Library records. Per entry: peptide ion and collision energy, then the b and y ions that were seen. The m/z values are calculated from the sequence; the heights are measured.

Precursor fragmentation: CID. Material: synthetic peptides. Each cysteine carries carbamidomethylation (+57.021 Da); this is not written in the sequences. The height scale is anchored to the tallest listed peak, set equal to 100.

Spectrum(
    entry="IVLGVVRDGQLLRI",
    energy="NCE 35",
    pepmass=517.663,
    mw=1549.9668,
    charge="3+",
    msms=[(201.147, 1, "y3++"), (213.160, 13, "b2+"), (257.689, 1, "y4++"), (288.203, 1, "y2+"), (321.719, 1, "y5++"), (326.244, 3, "b3+"), (350.229, 1, "y6++"), (369.255, 1, "b7++"), (383.265, 1, "b4+"), (401.287, 2, "y3+"), (407.743, 1, "y7++"), (426.769, 1, "b8++"), (455.279, 1, "b9++"), (482.334, 4, "b5+"), (485.793, 3, "y8++"), (514.371, 1, "y4+"), (535.327, 11, "y9++"), (575.851, 1, "b11++"), (581.402, 1, "b6+"), (584.862, 6, "y10++"), (613.372, 20, "y11++"), (632.393, 1, "b12++"), (642.430, 1, "y5+"), (669.914, 100, "y12++"), (699.451, 1, "y6+"), (710.443, 9, "b13++"), (719.449, 4, "y13++"), (737.503, 1, "b7+"), (814.478, 1, "y7+"), (852.530, 1, "b8+"), (909.552, 1, "b9+"), (1037.610, 1, "b10+")]
)

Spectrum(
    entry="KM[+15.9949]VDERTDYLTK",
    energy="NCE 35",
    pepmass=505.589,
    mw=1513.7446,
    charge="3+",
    msms=[(147.113, 2, "y1+"), (181.126, 1, "y3++"), (188.107, 1, "b3++"), (248.160, 7, "y2+"), (276.138, 2, "b2+"), (310.141, 1, "b5++"), (320.171, 1, "y5++"), (361.245, 4, "y3+"), (370.695, 1, "y6++"), (375.206, 1, "b3+"), (388.192, 2, "b6++"), (438.716, 2, "b7++"), (448.745, 15, "y7++"), (490.233, 84, "b4+"), (496.229, 56, "b8++"), (513.267, 100, "y8++"), (524.308, 31, "y4+"), (570.780, 3, "y9++"), (577.761, 4, "b9++"), (619.276, 1, "b5+"), (620.314, 11, "y10++"), (634.303, 8, "b10++"), (639.335, 4, "y5+"), (684.827, 16, "b11++"), (693.832, 32, "y11++"), (740.383, 3, "y6+"), (775.377, 1, "b6+"), (876.424, 1, "b7+"), (896.484, 1, "y7+"), (991.451, 1, "b8+"), (1025.526, 1, "y8+"), (1140.553, 1, "y9+")]
)

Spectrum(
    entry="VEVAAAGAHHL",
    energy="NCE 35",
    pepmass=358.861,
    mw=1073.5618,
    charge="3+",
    msms=[(132.102, 1, "y1+"), (135.084, 1, "y2++"), (203.614, 1, "y3++"), (229.118, 25, "b2+"), (239.132, 1, "y4++"), (267.643, 4, "y5++"), (269.161, 1, "y2+"), (303.161, 3, "y6++"), (328.187, 2, "b3+"), (338.680, 7, "y7++"), (374.198, 15, "y8++"), (399.224, 1, "b4+"), (403.711, 1, "b9++"), (406.220, 2, "y3+"), (423.733, 100, "y9++"), (470.261, 2, "b5+"), (472.241, 3, "b10++"), (477.257, 1, "y4+"), (488.254, 24, "y10++"), (534.278, 6, "y5+"), (541.298, 1, "b6+"), (598.320, 1, "b7+"), (605.315, 3, "y6+"), (669.357, 1, "b8+"), (676.353, 4, "y7+"), (747.390, 1, "y8+"), (806.416, 1, "b9+")]
)

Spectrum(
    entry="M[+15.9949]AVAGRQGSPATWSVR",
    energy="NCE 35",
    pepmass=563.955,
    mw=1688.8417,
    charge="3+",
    msms=[(175.119, 1, "y1+"), (181.113, 1, "y3++"), (219.080, 10, "b2+"), (274.153, 1, "y4++"), (274.187, 1, "y2+"), (318.148, 14, "b3+"), (324.677, 1, "y5++"), (360.195, 1, "y6++"), (361.219, 3, "y3+"), (365.687, 2, "b7++"), (389.185, 5, "b4+"), (394.198, 2, "b8++"), (408.722, 23, "y7++"), (437.714, 12, "b9++"), (446.207, 2, "b5+"), (452.238, 2, "y8++"), (486.240, 3, "b10++"), (521.759, 7, "b11++"), (547.299, 7, "y4+"), (572.282, 1, "b12++"), (602.308, 1, "b6+"), (622.828, 2, "y11++"), (648.346, 7, "y5+"), (651.339, 23, "y12++"), (665.322, 2, "b13++"), (686.858, 100, "y13++"), (708.838, 2, "b14++"), (719.383, 2, "y6+"), (730.366, 2, "b7+"), (736.392, 54, "y14++"), (758.372, 1, "b15++"), (771.910, 6, "y15++"), (787.388, 1, "b8+"), (816.436, 15, "y7+"), (874.420, 11, "b9+"), (903.468, 1, "y8+"), (960.490, 1, "y9+"), (971.473, 1, "b10+"), (1042.510, 1, "b11+"), (1088.548, 1, "y10+"), (1143.557, 1, "b12+")]
)

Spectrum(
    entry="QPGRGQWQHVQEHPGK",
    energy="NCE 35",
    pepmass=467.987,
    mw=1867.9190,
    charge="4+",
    msms=[(146.753, 5, "y4+++"), (147.113, 5, "y1+"), (151.097, 4, "y3++"), (204.134, 9, "y2+"), (219.627, 3, "y4++"), (220.124, 1, "b4++"), (226.119, 2, "b2+"), (232.454, 1, "y6+++"), (248.635, 2, "b5++"), (265.477, 1, "y7+++"), (283.140, 33, "b3+"), (284.148, 8, "y5++"), (301.187, 84, "y3+"), (311.163, 11, "y8+++"), (312.664, 1, "b6++"), (348.177, 10, "y6++"), (359.178, 1, "b9+++"), (392.200, 4, "b10+++"), (397.711, 41, "y7++"), (405.704, 6, "b7++"), (415.876, 16, "y10+++"), (438.246, 7, "y4+"), (439.241, 5, "b4+"), (458.562, 3, "y11+++"), (466.241, 2, "y8++"), (477.569, 3, "y12+++"), (496.263, 21, "b5+"), (529.603, 100, "y13+++"), (530.270, 21, "y9++"), (538.263, 5, "b9++"), (548.610, 21, "y14+++"), (567.289, 12, "y5+"), (587.797, 10, "b10++"), (623.310, 71, "y10++"), (624.321, 17, "b6+"), (651.826, 3, "b11++"), (687.339, 1, "y11++"), (695.347, 20, "y6+"), (715.850, 13, "y12++"), (716.347, 13, "b12++"), (794.416, 9, "y7+"), (810.401, 1, "b7+"), (822.411, 1, "y14++"), (861.914, 1, "b15++"), (931.474, 2, "y8+"), (1059.533, 1, "y9+"), (1174.586, 1, "b10+")]
)

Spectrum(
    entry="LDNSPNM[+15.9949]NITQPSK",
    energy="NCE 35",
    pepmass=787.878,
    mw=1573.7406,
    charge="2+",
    msms=[(229.118, 1, "b2+"), (234.145, 2, "y2+"), (331.198, 100, "y3+"), (343.161, 4, "b3+"), (394.219, 1, "y7++"), (430.193, 10, "b4+"), (459.256, 9, "y4+"), (527.246, 1, "b5+"), (560.304, 35, "y5+"), (573.285, 31, "y10++"), (616.801, 15, "y11++"), (641.289, 3, "b6+"), (673.822, 28, "y12++"), (731.336, 4, "y13++"), (788.324, 1, "b7+"), (902.367, 3, "b8+"), (934.466, 5, "y8+"), (1015.451, 11, "b9+"), (1048.509, 4, "y9+"), (1116.499, 8, "b10+"), (1145.562, 59, "y10+"), (1232.594, 13, "y11+"), (1244.558, 69, "b11+"), (1341.610, 1, "b12+"), (1346.637, 1, "y12+"), (1428.642, 3, "b13+"), (1461.664, 1, "y13+")]
)

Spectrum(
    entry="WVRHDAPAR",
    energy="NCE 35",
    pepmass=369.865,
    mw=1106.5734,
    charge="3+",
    msms=[(172.108, 15, "y3++"), (175.119, 23, "y1+"), (207.627, 3, "y4++"), (246.156, 6, "y2+"), (265.140, 3, "y5++"), (286.155, 8, "b2+"), (290.161, 26, "b4++"), (333.670, 14, "y6++"), (343.209, 100, "y3+"), (347.675, 70, "b5++"), (383.193, 79, "b6++"), (411.720, 53, "y7++"), (414.246, 43, "y4+"), (442.256, 5, "b3+"), (461.254, 59, "y8++"), (467.238, 5, "b8++"), (529.273, 14, "y5+"), (579.315, 6, "b4+"), (666.332, 1, "y6+"), (694.342, 3, "b5+"), (765.379, 3, "b6+")]
)

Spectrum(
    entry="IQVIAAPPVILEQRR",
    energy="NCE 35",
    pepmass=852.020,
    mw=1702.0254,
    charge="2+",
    msms=[(242.150, 6, "b2+"), (331.220, 1, "y2+"), (341.218, 22, "b3+"), (454.302, 5, "b4+"), (457.283, 1, "y7++"), (459.279, 20, "y3+"), (505.809, 5, "y8++"), (525.340, 6, "b5+"), (554.335, 73, "y9++"), (588.321, 3, "y4+"), (589.854, 19, "y10++"), (596.377, 8, "b6+"), (625.372, 17, "y11++"), (681.914, 24, "y12++"), (693.429, 3, "b7+"), (701.405, 7, "y5+"), (731.449, 37, "y13++"), (790.482, 5, "b8+"), (795.478, 14, "y14++"), (814.489, 7, "y6+"), (889.551, 4, "b9+"), (913.558, 4, "y7+"), (1002.635, 3, "b10+"), (1010.611, 12, "y8+"), (1107.663, 100, "y9+"), (1115.719, 2, "b11+"), (1178.700, 21, "y10+"), (1244.761, 5, "b12+"), (1249.738, 23, "y11+"), (1362.822, 10, "y12+"), (1372.820, 1, "b13+"), (1461.890, 5, "y13+"), (1528.921, 20, "b14+"), (1589.949, 1, "y14+")]
)